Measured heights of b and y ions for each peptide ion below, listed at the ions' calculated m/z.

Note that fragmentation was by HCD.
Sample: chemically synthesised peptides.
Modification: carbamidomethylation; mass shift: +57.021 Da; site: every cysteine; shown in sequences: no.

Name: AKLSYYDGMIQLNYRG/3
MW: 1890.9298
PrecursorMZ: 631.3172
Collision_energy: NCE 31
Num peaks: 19
200.139 9 b2
232.140 5 y2
313.223 5 b3
375.698 3 y6++
395.204 16 y3
432.240 2 y7++
509.247 61 y4
563.319 4 b5
622.331 100 y5
726.382 4 b6
750.389 97 y6
841.409 4 b7
863.473 22 y7
898.430 20 b8
1029.471 43 b9
1051.535 3 y9
1142.555 11 b10
1166.562 4 y10
1270.614 3 b11

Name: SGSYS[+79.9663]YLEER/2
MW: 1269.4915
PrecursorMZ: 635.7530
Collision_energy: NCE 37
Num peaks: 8
145.061 49 b2
175.119 67 y1
232.093 27 b3
304.162 86 y2
433.204 68 y3
546.288 100 y4
709.352 78 y5
876.350 14 y6

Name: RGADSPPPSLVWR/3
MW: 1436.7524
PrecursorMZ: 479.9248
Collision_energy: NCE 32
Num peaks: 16
175.119 5 y1
244.117 1 b5++
285.167 1 b3
292.643 8 b6++
361.198 3 y2
379.221 2 y6++
400.194 21 b4
427.748 8 y7++
460.267 5 y3
476.274 2 y8++
487.226 100 b5
573.351 4 y4
584.279 4 b6
660.383 13 y5
757.436 66 y6
854.488 21 y7

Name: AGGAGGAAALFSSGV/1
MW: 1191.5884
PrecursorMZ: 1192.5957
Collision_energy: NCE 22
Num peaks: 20
349.172 2 y4
371.167 2 b6
442.204 6 b7
496.240 4 y5
513.242 21 b8
584.279 53 b9
609.324 8 y6
680.361 17 y7
697.363 100 b10
751.398 17 y8
822.436 5 y9
844.431 90 b11
879.457 5 y10
931.463 38 b12
936.479 10 y11
1007.516 3 y12
1018.495 25 b13
1064.537 8 y13
1075.517 18 b14
1121.559 1 y14

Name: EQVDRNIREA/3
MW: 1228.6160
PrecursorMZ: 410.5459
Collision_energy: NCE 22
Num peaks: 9
258.108 3 b2
375.199 12 y3
379.717 17 y6++
428.220 3 b7++
437.230 100 y7++
486.765 94 y8++
488.283 4 y4
550.794 7 y9++
602.326 3 y5

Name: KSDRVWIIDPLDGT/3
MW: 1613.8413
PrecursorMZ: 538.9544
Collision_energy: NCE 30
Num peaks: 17
120.066 63 y1
177.087 33 y2
292.114 5 y3
386.709 1 b6++
443.251 12 b7++
499.793 13 b8++
502.251 2 y5
557.306 100 b9++
605.833 65 b10++
662.375 28 b11++
719.888 29 b12++
748.399 13 b13++
772.410 2 b6
885.494 10 b7
998.578 14 b8
1113.605 35 b9
1210.658 3 b10

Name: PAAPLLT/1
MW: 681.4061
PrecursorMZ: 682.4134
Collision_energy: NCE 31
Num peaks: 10
120.066 5 y1
169.097 37 b2
233.150 26 y2
240.134 72 b3
337.187 25 b4
346.234 3 y3
443.286 100 y4
450.271 61 b5
514.324 18 y5
563.355 39 b6

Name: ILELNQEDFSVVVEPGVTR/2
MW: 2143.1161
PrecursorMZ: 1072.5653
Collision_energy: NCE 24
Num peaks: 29
175.119 2 y1
227.175 8 b2
276.167 6 y2
356.218 19 b3
432.257 3 y4
469.302 6 b4
529.309 100 y5
583.345 5 b5
658.352 63 y6
711.404 7 b6
757.420 36 y7
840.446 6 b7
856.489 49 y8
894.960 2 y16++
955.473 6 b8
955.557 12 y9
959.481 2 y17++
1042.589 23 y10
1102.542 8 b9
1189.658 9 y11
1288.642 6 b11
1304.684 17 y12
1387.710 8 b12
1433.727 16 y13
1486.779 6 b13
1561.786 9 y14
1615.821 5 b14
1675.829 11 y15
1788.913 2 y16

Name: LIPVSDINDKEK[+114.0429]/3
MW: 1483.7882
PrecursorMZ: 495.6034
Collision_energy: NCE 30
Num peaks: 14
227.175 41 b2
261.156 16 y1
390.198 6 y2
430.727 2 y6++
518.293 15 y3
531.757 5 y8++
581.291 6 y9++
629.817 100 y10++
633.320 25 y4
747.363 39 y5
860.447 19 y6
975.474 12 y7
1062.506 86 y8
1161.575 13 y9

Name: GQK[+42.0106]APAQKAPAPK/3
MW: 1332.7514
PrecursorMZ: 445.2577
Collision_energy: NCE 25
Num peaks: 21
147.113 1 y1
186.087 26 b2
242.150 9 y5++
244.166 11 y2
306.197 2 y6++
356.193 15 b3
370.227 1 y7++
405.745 3 y8++
412.255 9 y4
427.230 5 b4
454.272 45 y9++
461.759 1 b9++
483.293 9 y5
489.790 55 y10++
545.804 2 b11++
574.843 100 y11++
595.320 2 b6
611.388 6 y6
739.446 3 y7
810.483 1 y8
907.536 11 y9